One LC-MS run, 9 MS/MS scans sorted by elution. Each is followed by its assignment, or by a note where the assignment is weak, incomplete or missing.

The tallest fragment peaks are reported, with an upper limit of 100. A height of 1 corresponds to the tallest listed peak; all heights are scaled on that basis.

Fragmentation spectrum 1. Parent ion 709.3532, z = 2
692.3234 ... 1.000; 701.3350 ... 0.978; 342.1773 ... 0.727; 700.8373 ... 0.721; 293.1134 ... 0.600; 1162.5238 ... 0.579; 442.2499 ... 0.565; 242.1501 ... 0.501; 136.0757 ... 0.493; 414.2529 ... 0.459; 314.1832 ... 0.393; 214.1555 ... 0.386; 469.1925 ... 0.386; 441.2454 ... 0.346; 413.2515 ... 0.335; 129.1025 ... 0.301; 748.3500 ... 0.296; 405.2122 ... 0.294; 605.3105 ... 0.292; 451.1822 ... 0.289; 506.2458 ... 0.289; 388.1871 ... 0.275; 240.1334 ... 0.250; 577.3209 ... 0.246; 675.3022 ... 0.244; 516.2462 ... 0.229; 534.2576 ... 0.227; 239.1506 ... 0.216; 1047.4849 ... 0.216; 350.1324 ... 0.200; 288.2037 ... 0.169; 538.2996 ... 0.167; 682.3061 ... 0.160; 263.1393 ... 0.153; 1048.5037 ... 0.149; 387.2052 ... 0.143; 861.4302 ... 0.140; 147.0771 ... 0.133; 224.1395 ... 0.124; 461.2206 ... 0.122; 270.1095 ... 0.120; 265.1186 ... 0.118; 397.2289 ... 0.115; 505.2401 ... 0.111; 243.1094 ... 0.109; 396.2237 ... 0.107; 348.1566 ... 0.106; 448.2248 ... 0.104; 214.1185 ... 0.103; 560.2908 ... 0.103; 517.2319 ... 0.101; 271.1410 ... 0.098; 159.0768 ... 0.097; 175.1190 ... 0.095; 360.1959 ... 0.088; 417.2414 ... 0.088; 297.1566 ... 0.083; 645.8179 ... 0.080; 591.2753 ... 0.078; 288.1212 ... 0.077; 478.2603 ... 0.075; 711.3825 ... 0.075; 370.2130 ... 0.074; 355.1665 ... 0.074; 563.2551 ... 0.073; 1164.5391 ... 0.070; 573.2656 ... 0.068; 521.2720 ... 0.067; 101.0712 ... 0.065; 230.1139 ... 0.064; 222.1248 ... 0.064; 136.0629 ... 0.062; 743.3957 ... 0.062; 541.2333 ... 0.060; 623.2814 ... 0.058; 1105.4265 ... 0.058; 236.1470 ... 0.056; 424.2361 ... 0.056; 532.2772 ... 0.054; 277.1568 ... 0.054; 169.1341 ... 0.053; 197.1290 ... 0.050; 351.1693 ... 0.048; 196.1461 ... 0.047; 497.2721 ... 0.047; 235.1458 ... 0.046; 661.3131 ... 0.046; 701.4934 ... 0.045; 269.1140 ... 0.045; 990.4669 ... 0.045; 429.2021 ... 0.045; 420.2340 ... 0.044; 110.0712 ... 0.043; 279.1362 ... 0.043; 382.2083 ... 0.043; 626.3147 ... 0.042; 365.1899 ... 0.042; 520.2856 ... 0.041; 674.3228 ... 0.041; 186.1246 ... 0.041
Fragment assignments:
101.0712  a1
175.1190  y1
239.1506  b2-H2O
240.1334  b2-NH3
288.2037  y2
417.2414  y3
532.2772  y4
661.3131  y5
700.8373  prec-NH3++
701.3350  prec-NH3++ isotope
748.3500  y6
861.4302  y7
990.4669  y8
1047.4849  y9
Top candidate: QKNGEISEDELR, probability 90%
Precursor mass error: +5.2 ppm
Peptide ends: one end was not made by the enzyme

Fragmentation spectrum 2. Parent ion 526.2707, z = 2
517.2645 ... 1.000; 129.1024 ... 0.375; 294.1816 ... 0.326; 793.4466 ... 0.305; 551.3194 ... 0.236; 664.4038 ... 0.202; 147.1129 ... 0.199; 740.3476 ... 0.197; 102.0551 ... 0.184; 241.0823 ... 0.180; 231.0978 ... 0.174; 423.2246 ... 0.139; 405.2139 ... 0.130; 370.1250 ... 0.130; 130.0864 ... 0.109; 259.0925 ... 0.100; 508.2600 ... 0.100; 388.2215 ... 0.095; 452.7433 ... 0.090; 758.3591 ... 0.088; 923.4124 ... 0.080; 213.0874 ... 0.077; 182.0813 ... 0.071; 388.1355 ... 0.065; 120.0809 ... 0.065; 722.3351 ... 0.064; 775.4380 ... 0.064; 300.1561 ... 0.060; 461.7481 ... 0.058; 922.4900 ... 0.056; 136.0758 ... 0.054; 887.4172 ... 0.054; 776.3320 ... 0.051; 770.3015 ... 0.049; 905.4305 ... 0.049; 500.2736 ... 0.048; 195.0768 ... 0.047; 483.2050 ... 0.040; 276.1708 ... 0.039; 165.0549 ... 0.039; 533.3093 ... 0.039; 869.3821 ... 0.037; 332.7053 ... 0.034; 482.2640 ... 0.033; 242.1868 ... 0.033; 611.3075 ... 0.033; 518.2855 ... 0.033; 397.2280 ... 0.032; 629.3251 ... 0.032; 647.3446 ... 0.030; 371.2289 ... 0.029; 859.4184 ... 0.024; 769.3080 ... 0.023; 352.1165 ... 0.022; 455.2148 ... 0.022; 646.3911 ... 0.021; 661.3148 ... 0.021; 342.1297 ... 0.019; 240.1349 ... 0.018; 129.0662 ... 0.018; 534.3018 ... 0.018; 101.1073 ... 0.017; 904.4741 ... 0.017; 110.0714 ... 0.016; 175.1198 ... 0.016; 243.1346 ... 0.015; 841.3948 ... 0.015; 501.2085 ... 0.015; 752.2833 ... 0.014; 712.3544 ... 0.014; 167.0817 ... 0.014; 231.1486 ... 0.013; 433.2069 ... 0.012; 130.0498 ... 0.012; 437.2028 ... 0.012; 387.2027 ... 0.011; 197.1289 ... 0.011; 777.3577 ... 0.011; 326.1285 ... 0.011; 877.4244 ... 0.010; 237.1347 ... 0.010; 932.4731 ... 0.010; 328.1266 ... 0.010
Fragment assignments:
101.1073  Imm-K
102.0551  a1
120.0809  Imm-F
129.1024  y1-H2O
130.0864  y1-NH3
147.1129  y1
231.0978  a2
241.0823  b2-H2O
242.1868  int LK
243.1346  int EL
259.0925  b2
276.1708  y2-H2O
294.1816  y2
332.7053  y5++
370.1250  b3-H2O
371.2289  int ELK
388.1355  b3
388.2215  y6-H2O++
397.2280  y6++
405.2139  y3-H2O
423.2246  y3
452.7433  y7-H2O++
461.7481  y7++
483.2050  b4-H2O
500.2736  int EELK
517.2645  prec-H2O++
533.3093  y4-H2O
551.3194  y4
611.3075  b5-H2O
646.3911  y5-H2O
664.4038  y5
740.3476  b6-H2O
758.3591  b6
775.4380  y6-H2O
793.4466  y6
887.4172  b7-H2O
904.4741  y7-H2O
905.4305  b7
922.4900  y7
Top candidate: EEELKEFK, probability 99%
Precursor mass error: +3.3 ppm
Peptide ends: one end was not made by the enzyme

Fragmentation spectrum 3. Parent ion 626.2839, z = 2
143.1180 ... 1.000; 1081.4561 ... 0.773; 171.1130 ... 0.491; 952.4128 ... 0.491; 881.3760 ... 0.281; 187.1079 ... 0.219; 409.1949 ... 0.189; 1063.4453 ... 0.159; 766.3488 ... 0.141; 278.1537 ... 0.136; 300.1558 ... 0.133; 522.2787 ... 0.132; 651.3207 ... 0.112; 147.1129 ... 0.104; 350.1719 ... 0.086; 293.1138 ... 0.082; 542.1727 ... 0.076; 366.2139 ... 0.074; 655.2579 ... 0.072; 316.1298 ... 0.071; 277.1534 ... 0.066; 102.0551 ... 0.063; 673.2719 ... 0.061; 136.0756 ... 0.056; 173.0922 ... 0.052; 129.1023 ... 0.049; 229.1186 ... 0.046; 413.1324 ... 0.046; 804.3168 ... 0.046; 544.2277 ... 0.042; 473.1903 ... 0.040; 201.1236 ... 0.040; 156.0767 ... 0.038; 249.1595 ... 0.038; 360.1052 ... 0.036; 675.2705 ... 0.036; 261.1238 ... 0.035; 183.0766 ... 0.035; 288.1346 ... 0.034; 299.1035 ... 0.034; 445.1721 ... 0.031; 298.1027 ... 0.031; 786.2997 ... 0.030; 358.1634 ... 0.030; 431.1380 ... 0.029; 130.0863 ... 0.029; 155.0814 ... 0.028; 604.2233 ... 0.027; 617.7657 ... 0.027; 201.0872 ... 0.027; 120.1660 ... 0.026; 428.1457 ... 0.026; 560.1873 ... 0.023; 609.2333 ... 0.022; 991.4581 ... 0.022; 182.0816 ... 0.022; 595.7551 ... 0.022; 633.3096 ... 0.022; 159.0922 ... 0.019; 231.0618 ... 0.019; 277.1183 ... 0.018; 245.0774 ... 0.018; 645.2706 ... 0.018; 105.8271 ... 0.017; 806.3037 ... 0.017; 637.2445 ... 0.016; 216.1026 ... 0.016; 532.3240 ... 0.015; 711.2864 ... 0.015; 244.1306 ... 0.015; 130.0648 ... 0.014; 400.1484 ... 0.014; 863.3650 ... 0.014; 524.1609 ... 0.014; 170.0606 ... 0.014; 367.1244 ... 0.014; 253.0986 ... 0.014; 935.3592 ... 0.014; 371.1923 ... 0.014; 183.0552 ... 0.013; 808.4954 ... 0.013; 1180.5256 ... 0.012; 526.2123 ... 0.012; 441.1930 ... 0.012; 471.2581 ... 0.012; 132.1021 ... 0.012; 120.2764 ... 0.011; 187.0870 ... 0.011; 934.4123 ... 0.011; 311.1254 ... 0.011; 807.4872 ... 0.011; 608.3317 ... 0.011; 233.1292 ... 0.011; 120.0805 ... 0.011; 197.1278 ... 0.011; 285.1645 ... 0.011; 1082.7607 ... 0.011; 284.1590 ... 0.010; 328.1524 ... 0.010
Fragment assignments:
102.0551  Imm-E
129.1023  y1-H2O
130.0863  y1-NH3
143.1180  a2
147.1129  y1
171.1130  b2
173.0922  int EA-CO
183.0766  int EA-H2O
201.0872  int EA
201.1236  int VE-CO
229.1186  int VE
231.0618  int DD
245.0774  int DE
261.1238  y2-NH3
278.1537  y2
300.1558  b3
358.1634  int DEL
360.1052  int DDE
371.1923  b4
409.1949  y3
431.1380  int EADD
441.1930  y7++
473.1903  int DDEL
522.2787  y4
617.7657  prec-NH3++
633.3096  y5-H2O
651.3207  y5
766.3488  y6
863.3650  y7-H2O
881.3760  y7
952.4128  y8
1063.4453  y9-H2O
1081.4561  y9
1180.5256  y10
Top candidate: AVEADDELMMK, probability 99%
Precursor mass error: +0.8 ppm
Peptide ends: one end was not made by the enzyme

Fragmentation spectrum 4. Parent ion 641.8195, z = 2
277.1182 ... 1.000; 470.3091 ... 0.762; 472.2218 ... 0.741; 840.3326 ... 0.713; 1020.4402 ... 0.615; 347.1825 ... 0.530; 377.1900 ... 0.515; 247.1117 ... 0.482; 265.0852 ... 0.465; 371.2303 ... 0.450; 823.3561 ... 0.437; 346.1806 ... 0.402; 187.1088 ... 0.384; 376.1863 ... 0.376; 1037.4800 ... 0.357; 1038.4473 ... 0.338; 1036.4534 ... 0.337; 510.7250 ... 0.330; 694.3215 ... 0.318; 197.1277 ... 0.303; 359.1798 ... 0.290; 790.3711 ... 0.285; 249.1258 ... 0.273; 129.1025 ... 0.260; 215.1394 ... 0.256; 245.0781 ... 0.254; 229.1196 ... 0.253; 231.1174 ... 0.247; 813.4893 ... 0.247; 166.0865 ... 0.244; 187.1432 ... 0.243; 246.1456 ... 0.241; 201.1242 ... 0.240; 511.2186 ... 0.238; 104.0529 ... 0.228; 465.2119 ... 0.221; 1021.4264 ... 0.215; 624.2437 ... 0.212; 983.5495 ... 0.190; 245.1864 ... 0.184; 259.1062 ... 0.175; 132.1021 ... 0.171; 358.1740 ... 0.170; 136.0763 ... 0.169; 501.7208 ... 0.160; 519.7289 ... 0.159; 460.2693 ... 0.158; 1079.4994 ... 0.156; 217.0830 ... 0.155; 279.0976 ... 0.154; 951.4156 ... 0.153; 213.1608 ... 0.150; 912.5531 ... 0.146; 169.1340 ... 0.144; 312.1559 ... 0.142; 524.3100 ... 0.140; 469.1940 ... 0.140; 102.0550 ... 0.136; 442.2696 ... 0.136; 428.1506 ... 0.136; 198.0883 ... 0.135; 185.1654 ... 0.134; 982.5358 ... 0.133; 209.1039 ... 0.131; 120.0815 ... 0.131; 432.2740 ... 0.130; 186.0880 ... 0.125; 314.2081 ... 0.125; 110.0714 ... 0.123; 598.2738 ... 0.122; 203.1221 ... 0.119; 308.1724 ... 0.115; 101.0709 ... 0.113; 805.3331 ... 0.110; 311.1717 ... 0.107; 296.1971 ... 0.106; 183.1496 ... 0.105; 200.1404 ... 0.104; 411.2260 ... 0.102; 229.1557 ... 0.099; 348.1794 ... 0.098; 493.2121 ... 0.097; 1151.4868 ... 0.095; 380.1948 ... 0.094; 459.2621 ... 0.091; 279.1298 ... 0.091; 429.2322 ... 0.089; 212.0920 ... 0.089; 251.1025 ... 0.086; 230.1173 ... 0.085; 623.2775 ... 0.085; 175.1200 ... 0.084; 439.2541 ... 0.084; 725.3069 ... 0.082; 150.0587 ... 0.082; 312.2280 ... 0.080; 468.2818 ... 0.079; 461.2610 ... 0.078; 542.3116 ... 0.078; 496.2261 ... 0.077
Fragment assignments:
101.0709  Imm-Q
102.0550  a1
110.0714  Imm-H
132.1021  y1
245.1864  y2
314.2081  y3-H2O
380.1948  b3
442.2696  y4-H2O
510.7250  b9-H2O++
511.2186  b9-NH3++
519.7289  b9++
623.2775  b5
694.3215  b6
823.3561  b7
951.4156  b8
1020.4402  b9-H2O
1021.4264  b9-NH3
1038.4473  b9
Top candidate: EHIENAEQSLL, probability 99%
Precursor mass error: +3.4 ppm
Peptide ends: one end was not made by the enzyme

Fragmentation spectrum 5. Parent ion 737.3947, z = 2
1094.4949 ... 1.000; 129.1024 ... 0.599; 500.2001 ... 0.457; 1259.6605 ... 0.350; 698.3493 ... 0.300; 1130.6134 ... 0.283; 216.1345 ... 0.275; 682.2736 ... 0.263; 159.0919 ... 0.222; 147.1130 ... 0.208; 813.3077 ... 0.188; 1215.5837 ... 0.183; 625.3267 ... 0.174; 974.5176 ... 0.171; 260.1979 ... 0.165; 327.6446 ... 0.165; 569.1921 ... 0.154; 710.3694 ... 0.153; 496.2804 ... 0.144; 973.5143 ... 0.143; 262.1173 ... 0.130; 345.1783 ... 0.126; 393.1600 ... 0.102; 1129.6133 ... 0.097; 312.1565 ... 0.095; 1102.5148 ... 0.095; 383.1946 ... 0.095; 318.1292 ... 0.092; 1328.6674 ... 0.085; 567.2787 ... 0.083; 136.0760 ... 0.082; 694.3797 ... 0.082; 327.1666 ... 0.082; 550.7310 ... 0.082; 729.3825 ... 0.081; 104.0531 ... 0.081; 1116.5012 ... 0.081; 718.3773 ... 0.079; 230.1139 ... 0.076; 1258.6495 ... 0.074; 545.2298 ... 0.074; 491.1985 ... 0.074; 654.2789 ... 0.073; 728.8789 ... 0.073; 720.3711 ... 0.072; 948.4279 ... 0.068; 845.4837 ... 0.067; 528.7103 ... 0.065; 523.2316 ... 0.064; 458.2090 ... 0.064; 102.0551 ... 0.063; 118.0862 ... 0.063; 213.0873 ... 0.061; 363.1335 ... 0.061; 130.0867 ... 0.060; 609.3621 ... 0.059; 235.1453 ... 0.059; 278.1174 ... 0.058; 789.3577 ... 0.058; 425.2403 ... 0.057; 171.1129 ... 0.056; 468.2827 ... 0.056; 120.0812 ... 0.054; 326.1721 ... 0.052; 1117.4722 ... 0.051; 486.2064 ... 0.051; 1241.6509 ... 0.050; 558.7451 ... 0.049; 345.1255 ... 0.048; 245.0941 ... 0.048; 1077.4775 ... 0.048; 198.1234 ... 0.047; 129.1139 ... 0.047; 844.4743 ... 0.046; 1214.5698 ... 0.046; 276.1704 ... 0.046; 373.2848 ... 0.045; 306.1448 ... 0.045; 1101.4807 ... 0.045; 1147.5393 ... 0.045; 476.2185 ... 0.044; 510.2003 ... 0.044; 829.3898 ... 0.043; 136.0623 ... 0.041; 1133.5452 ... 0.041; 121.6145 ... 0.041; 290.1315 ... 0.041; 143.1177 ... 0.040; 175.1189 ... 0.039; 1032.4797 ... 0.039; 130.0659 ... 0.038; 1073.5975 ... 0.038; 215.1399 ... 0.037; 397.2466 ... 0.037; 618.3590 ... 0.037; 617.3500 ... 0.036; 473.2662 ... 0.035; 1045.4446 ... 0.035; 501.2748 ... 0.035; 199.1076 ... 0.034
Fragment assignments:
102.0551  Imm-E
129.1024  y1-H2O
130.0867  y1-NH3
147.1130  y1
198.1234  b2-H2O
199.1076  b2-NH3
216.1345  b2
260.1979  y2
327.1666  b3-H2O
345.1783  b3
373.2848  y3
501.2748  b5
617.3500  y5
728.8789  prec-NH3++
729.3825  prec-NH3++ isotope
844.4743  y7
973.5143  y8
974.5176  y8 isotope
1129.6133  y10
1214.5698  b11
1258.6495  y11
Top candidate: SKEGVENLDEIIK, probability 99%
Precursor mass error: +1.8 ppm
From protein: Pyruvate kinase (SAMN02745219_02798, A0A1M6K6L6)
Location: 220-232
Peptide ends: one end was not made by the enzyme

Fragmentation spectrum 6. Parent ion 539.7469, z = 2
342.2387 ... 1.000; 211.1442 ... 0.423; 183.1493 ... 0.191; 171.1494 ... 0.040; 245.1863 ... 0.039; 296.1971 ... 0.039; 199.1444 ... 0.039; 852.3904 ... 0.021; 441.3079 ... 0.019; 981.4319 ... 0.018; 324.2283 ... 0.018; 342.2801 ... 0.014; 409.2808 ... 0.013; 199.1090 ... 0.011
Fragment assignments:
199.1090  a2
852.3904  y7
981.4319  y8
Top candidate: PEGEWFGEK, probability 80%; none of these, probability 20%

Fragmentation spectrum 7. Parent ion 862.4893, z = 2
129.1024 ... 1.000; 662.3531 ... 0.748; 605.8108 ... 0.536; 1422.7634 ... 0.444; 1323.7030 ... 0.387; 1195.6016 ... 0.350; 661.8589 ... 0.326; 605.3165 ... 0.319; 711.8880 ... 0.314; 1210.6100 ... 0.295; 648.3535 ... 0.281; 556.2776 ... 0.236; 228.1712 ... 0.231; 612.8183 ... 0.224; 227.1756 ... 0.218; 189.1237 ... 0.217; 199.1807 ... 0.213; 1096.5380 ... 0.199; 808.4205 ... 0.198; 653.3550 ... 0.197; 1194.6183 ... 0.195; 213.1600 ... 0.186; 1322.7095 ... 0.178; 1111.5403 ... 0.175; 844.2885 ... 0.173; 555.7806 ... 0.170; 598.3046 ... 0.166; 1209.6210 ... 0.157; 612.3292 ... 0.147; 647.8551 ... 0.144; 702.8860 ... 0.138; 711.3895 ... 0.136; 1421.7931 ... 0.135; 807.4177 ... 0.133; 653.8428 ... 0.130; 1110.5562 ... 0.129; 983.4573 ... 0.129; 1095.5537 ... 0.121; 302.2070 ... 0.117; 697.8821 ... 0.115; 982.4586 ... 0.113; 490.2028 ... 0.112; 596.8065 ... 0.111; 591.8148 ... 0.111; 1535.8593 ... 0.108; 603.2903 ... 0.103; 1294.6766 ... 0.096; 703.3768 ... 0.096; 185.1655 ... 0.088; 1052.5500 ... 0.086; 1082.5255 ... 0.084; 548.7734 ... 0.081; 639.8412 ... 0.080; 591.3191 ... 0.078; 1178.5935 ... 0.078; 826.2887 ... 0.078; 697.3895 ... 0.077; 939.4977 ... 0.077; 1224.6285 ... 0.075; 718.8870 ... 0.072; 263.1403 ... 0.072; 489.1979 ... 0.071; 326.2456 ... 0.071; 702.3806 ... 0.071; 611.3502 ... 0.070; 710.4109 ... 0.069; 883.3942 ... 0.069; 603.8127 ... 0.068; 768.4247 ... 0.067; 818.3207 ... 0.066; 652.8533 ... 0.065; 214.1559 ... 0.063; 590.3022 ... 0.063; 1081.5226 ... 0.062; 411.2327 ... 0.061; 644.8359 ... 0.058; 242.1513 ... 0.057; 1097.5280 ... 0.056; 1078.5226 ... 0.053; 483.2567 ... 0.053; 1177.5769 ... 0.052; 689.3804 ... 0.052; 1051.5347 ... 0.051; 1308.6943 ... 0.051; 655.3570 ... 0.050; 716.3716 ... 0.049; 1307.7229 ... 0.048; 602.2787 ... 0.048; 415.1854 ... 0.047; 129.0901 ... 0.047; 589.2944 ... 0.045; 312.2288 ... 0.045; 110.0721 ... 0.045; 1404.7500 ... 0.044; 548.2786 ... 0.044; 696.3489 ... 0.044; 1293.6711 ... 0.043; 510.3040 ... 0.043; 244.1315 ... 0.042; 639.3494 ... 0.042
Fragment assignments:
189.1237  y2
228.1712  b2
302.2070  y3
312.2288  int VLV
326.2456  int LVI
483.2567  int PGQTV
510.3040  b5
556.2776  b11++
596.8065  b12-H2O++
605.8108  b12++
611.3502  b6
653.3550  b13-H2O++
653.8428  b13-NH3++
662.3531  b13++
702.8860  b14-H2O++
703.3768  b14-NH3++
710.4109  b7
711.8880  b14++
768.4247  b15++
939.4977  b9
1111.5403  b11
1210.6100  b12
1323.7030  b13
1404.7500  b14-H2O
1422.7634  b14
1535.8593  b15
Top candidate: VKPGQTVNN[+0.9840]GDVLVIIG, probability 80%; VKPGQTVN[+0.9840]NGDVLVIIG, probability 20%
From protein: Glutaconyl-CoA decarboxylase (SAMN02745219_00415, A0A1M6BJZ0)
Location: 129-145

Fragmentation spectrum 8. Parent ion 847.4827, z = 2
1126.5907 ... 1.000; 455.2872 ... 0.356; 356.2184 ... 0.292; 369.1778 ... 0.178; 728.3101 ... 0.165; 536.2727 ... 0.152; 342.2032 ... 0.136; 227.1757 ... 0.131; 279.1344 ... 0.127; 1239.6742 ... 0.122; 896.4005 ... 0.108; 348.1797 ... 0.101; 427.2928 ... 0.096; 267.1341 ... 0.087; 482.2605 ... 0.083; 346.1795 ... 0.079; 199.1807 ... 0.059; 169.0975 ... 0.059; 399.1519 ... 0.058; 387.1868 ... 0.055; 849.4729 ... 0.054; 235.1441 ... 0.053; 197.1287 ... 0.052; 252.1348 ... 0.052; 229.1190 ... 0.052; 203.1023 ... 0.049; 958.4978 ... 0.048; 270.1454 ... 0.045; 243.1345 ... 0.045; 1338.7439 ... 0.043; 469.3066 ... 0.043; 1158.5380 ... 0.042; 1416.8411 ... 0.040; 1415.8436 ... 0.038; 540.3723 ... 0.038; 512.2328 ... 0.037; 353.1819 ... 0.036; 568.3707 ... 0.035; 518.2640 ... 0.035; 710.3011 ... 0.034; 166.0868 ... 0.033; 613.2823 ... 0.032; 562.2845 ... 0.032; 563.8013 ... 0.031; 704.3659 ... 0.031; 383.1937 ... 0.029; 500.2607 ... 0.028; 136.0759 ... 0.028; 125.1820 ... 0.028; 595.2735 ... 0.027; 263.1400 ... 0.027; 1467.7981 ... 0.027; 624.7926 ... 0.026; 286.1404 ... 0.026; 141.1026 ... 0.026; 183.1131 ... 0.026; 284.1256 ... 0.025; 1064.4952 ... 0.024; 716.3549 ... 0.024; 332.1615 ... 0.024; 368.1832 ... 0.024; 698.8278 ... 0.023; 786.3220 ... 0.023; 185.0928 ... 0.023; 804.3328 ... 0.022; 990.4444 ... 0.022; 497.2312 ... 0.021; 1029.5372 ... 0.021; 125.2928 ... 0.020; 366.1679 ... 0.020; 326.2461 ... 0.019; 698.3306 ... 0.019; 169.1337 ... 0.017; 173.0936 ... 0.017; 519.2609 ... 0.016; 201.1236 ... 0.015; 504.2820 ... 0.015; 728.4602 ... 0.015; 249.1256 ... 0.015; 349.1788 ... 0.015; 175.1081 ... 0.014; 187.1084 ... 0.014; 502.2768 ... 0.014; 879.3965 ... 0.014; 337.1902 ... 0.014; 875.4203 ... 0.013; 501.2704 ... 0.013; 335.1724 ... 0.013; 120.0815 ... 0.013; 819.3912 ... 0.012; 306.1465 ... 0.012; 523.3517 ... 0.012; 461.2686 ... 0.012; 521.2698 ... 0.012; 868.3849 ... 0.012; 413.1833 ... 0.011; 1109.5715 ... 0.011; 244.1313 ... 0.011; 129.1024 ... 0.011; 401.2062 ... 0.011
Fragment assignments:
136.0759  Imm-Y
141.1026  int PA-CO
169.0975  int PA
183.1131  int LS-H2O
185.0928  int SP
199.1807  a2
201.1236  int LS
227.1757  b2
229.1190  int EV
243.1345  int LE
279.1344  y2
342.2032  int LEV
356.2184  b3
366.1679  y3
427.2928  a4
455.2872  b4
540.3723  a5
563.8013  y10++
568.3707  b5
958.4978  y8
1029.5372  y9
1109.5715  y10-NH3
1126.5907  y10
1239.6742  y11
1338.7439  y12
1467.7981  y13
Top candidate: ILEVIPAPRPELSPY, probability 99%
Precursor mass error: +3.4 ppm
Peptide ends: one end was not made by the enzyme

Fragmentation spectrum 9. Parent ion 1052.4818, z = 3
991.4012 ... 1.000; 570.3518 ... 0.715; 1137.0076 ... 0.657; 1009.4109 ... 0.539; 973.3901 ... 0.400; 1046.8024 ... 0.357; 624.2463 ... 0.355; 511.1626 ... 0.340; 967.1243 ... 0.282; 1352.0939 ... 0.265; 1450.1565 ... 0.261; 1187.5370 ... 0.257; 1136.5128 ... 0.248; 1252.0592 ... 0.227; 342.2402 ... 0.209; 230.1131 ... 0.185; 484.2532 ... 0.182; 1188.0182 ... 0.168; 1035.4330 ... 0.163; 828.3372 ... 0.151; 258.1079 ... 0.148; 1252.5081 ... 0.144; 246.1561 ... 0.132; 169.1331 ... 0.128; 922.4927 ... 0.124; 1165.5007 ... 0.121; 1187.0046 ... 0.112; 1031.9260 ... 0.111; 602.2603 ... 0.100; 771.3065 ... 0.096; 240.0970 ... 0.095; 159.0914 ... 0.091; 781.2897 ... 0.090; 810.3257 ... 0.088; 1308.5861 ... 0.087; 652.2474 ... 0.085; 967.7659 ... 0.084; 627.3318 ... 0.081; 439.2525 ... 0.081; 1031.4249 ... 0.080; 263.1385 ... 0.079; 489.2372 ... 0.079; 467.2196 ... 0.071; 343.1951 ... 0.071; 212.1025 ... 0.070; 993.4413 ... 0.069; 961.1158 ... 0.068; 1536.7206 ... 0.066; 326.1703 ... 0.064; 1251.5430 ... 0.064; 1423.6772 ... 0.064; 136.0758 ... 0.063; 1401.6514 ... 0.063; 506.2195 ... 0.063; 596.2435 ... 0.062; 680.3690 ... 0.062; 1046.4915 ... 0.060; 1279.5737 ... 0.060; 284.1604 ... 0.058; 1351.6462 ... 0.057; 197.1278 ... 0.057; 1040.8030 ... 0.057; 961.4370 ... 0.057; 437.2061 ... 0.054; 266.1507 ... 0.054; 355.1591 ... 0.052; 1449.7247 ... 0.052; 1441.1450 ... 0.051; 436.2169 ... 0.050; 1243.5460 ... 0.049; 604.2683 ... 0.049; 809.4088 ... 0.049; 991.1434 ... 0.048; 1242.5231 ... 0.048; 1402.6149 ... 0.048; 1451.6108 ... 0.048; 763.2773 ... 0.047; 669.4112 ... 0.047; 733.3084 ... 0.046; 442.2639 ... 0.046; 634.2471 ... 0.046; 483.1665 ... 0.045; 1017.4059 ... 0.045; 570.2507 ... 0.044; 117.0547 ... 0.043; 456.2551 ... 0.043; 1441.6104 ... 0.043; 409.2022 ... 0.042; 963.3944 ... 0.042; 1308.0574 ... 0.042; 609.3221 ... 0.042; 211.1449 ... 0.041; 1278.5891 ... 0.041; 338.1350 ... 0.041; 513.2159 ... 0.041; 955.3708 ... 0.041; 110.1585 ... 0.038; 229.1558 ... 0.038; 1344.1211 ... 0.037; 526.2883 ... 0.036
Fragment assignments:
230.1131  a2
240.0970  b2-H2O
246.1561  y2
258.1079  b2
338.1350  b3-NH3
355.1591  b3
436.2169  b4-H2O
437.2061  b4-NH3
489.2372  y4
604.2683  y5
733.3084  y6
993.4413  y8
1031.4249  y18++
1031.9260  y18++ isotope
1046.4915  prec-H2O+++
1046.8024  prec-NH3+++
1136.5128  y20++
1137.0076  y20++ isotope
1165.5007  y10
1187.0046  y21++
1242.5231  y22-H2O++
1251.5430  y22++
1278.5891  y11
1441.1450  y26-NH3++
Top candidate: QEPVSLETPIGEEEDSHLGDFIEDQDAR, probability 90%
Precursor mass error: +0.7 ppm
Peptide ends: one end was not made by the enzyme

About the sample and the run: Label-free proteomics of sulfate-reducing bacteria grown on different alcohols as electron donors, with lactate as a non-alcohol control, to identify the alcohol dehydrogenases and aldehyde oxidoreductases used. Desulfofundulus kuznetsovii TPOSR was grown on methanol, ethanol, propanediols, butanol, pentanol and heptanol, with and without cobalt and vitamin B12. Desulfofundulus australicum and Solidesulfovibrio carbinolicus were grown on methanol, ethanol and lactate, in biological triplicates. Experimental condition: organism: Desulfofundulus kuznetsovii; strain: TPOSR; material: cells; genotype: wild type; treatment: electron donor: butanol; dose: 5 mM; medium: sulfate basal medium with cobalt and vitamin B12; time: mid-exponential phase; setting: 55 °C. Proteolysis: trypsin. Spectra from Orbitrap Exploris 480, fragmentation method HCD.